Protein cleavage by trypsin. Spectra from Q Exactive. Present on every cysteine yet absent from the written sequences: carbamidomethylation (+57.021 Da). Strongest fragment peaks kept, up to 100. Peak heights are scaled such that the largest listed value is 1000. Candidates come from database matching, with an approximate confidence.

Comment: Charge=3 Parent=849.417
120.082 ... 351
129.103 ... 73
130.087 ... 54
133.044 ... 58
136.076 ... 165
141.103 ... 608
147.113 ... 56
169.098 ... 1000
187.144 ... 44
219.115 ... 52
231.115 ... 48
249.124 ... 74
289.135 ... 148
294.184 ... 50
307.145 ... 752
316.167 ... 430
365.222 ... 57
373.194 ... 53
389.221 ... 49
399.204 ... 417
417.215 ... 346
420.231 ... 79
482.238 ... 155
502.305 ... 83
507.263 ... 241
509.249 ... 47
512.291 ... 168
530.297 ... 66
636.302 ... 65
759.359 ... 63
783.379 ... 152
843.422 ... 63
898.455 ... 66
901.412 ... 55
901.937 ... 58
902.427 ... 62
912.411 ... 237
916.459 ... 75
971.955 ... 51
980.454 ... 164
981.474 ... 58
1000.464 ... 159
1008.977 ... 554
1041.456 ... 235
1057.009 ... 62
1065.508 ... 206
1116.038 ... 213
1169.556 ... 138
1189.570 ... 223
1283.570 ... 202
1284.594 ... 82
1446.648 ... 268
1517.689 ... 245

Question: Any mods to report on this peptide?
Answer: No.

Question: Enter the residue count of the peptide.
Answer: It has 24 residues.

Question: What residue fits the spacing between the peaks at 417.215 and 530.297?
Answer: A difference of 113.082 is observed; it matches leucine or isoleucine (L/I), residue mass 113.084.

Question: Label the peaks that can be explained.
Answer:
147.113  y1 +K
307.145  y2 +C
420.231  y3 +I
507.263  y4 +S
636.302  y5 +E
783.379  y6 +F
912.411  y7 +E
1041.456  y8 +E
1169.556  y9 +K
1283.570  y10 +N
1446.648  y11 +Y
1517.689  y12 +A
759.359  y12(2+)
901.412  y16(2+)
980.454  y18(2+) +GT
1008.977  y19(2+) +G
1065.508  y20(2+) +L
1116.038  y21(2+) +T
1189.570  y22(2+) +F
169.098  b2 +PA
316.167  b3 +F
417.215  b4 +T
530.297  b5 +L
916.459  b11
129.103  y1-H2O
130.087  y1-NH3
289.135  y2-H2O
971.955  y18-NH3(2+)
1000.464  y19-NH3(2+)
1057.009  y20-NH3(2+)
399.204  b4-H2O
512.291  b5-H2O
898.455  b11-H2O
141.103  a2
389.221  a4
502.305  a5
843.422  prec-H2O(3+)
219.115  int(AF)
231.115  int(FT-H2O)
249.124  int(FT)
120.082  imm F
133.044  imm C(cam)
136.076  imm Y

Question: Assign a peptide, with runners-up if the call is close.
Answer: PAFTLGGTGGGIAYNKEEFESICK - confident

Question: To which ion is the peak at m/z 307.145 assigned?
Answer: The peak at m/z 307.145 is the ion y2, which here means the last 2 residues (CK), charge 1+.